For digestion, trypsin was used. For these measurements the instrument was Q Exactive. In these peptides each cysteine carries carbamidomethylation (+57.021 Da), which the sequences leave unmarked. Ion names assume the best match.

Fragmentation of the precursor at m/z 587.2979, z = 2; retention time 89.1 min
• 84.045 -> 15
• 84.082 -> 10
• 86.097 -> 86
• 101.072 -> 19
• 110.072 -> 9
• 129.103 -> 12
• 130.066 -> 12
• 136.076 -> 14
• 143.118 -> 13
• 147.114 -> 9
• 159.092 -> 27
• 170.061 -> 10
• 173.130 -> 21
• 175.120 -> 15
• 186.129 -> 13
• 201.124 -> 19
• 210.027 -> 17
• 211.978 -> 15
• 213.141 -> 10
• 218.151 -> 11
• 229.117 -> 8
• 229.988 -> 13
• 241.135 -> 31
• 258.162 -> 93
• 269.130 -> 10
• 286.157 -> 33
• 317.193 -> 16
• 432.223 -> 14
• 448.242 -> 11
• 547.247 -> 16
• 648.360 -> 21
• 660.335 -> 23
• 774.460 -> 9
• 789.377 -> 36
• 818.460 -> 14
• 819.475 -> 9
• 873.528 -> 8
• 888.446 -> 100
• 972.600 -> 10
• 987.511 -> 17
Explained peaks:
  175.120 y(1)
  317.193 y(3)
  432.223 y(4)
  547.247 y(5)
  660.335 y(6)
  789.377 y(7)
  888.446 y(8)
  987.511 y(9)
  286.157 b(2)
  258.162 a(2)
  201.124 int. VE-28
  229.117 int. VE
  84.045 immonium E-18
  86.097 immonium L/I
  159.092 immonium W
ID: WVVEIDDAAR (99%)
PTMs: none
Elemental formula: C52H80N14O17
Mass error: -1.1 ppm
Intensity explained: 61%
Bonds covered: 8 of 9
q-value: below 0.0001
Order not shown by the fragments: none